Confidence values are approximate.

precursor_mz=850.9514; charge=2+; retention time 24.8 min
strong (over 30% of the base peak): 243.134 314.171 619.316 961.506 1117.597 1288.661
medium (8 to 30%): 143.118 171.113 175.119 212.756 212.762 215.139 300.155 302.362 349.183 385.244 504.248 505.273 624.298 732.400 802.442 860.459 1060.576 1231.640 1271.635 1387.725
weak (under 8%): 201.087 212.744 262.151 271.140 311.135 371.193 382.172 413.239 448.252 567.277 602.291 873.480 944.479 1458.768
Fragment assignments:
175.119 y(1) +R
262.151 y(2) +S
349.183 y(3) +S
448.252 y(4) +V
505.273 y(5) +G
619.316 y(6) +N
732.400 y(7) +I
860.459 y(8) +Q
961.506 y(9) +T
1060.576 y(10) +V
1117.597 y(11) +G
1231.640 y(12) +N
1288.661 y(13) +G
1387.725 y(14) +V
1458.768 y(15) +A
243.134 b(2) +LE
314.171 b(3) +A
413.239 b(4) +V
602.291 y(6)-NH3
944.479 y(9)-NH3
1271.635 y(13)-NH3
567.277 b(6)-NH3
624.298 b(7)-NH3
215.139 a(2)
385.244 a(4)
143.118 internal AV-CO
171.113 internal AV
201.087 internal EA
271.140 internal VGN
300.155 internal EAV
Best candidate: LEAVGNGVTQINGVSSR [very strong]
Explained intensity: 88% | Measured neutral mass: 1699.888 Da | Order taken from the database: L1-E2

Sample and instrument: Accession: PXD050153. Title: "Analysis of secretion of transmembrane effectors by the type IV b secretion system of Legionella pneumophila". This sample is of Legionella pneumophila origin. Proteolysis was carried out with trypsin. The peptide ions were fragmented by HCD; the mass spectrometer was Q Exactive.